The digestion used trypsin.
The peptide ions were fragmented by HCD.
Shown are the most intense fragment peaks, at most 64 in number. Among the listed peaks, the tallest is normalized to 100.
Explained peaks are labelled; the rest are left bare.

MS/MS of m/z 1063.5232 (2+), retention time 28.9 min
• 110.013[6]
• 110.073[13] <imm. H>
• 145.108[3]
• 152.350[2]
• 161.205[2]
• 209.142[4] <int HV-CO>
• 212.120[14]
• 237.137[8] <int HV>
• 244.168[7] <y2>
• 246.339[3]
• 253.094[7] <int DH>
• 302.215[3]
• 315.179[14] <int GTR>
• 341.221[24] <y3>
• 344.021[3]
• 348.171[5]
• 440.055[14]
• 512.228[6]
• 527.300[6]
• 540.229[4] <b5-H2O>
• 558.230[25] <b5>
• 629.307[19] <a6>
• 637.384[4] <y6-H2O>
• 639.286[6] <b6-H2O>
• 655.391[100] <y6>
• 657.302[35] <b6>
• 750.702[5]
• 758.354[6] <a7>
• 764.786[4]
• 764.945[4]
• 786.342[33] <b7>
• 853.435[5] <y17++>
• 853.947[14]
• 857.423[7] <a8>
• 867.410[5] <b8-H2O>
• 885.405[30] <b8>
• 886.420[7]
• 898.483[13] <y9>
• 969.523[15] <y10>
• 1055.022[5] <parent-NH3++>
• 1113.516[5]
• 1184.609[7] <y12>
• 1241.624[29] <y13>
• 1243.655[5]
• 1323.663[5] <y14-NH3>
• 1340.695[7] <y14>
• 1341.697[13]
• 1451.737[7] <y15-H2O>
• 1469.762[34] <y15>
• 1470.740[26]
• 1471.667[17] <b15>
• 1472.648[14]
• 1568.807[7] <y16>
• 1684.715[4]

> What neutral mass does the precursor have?
Multiplying (m/z − 1.00728) by 2 gives a neutral mass of 2125.032 Da.

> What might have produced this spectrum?
FGTDHVEVGSQAGADGTRPPK, probability 0.99

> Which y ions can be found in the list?
y2, y3, y6, y9, y10, y12, y13, y14, y15, y16 and y17.

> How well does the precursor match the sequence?
Since the calculated m/z is 1063.5167, the error works out to +6.1 ppm.

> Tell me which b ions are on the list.
b5, b6, b7, b8 and b15.